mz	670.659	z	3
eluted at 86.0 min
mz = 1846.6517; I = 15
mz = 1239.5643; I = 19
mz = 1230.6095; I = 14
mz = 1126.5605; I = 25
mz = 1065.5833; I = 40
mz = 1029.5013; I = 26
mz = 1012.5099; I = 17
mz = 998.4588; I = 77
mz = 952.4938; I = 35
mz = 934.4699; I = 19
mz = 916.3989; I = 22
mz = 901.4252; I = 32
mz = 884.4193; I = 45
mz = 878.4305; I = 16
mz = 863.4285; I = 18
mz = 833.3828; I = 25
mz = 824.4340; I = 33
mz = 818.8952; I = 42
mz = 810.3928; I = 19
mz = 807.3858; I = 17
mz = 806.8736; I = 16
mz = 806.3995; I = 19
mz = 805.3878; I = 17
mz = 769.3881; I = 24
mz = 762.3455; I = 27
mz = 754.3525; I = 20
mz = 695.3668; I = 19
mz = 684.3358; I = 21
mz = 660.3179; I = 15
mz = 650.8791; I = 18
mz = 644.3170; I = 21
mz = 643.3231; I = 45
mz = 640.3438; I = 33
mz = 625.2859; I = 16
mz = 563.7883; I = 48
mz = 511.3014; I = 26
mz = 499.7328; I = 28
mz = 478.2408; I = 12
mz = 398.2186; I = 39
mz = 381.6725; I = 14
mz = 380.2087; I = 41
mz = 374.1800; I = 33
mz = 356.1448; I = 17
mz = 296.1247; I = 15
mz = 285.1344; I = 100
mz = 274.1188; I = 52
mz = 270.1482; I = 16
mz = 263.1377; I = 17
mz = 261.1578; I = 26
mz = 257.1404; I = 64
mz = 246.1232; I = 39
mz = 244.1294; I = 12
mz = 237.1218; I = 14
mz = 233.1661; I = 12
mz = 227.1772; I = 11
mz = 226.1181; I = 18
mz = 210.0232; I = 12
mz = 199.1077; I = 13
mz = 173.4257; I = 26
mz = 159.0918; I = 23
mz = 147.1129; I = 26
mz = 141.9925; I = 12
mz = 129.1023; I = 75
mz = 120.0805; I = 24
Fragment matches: 237.1218 y2 +AF, 374.1800 y3 +H, 643.3231 y6 +PTA, 998.4588 y9 +PEE, 499.7328 y9++, 1126.5605 y10 +K, 563.7883 y10++, 806.8736 y14++, 863.4285 y15++ +L, 285.1344 b2 +HF, 398.2186 b3 +L, 511.3014 b4 +L, 640.3438 b5 +E, 769.3881 b6 +E, 884.4193 b7 +D, 1012.5099 b8 +K, 684.3358 b11++ +PEE, 818.8952 b14++ +PTA, 754.3525 y7-H2O, 380.2087 b3-H2O, 810.3928 b14-NH3++, 878.4305 b15-H2O++, 257.1404 a2, 199.1077 int(PT), 227.1772 int(LL), 233.1661 int(FL-CO), 244.1294 int(DK), 261.1578 int(FL), 356.1448 int(PEE), 478.2408 int(PTAHA), 625.2859 int(PEEPTA), 120.0805 Imm-F
Peptide call: HFLLEEDKPEEPTAHAF
Estimated probability: 0.99
Competing matches: none in contention
Modifications: none | Elemental formula: C92H132N22O29 | Calculated monoisotopic mass: 2008.9531 Da | Explained intensity: 55% | Residues the ladder does not order: H1-F2, P9-E11, P12-A14, A16-F17

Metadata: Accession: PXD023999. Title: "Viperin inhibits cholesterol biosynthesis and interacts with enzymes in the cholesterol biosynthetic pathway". Organism: Homo sapiens. Experimental condition: strain: HEK293T; material: cells; genotype: 3x-FLAG empty vector; treatment: anti-FLAG pull-down; extract: anti-FLAG immunoprecipitation. Peptides were generated by digestion with trypsin. Instrument: Orbitrap Fusion; fragmentation: HCD.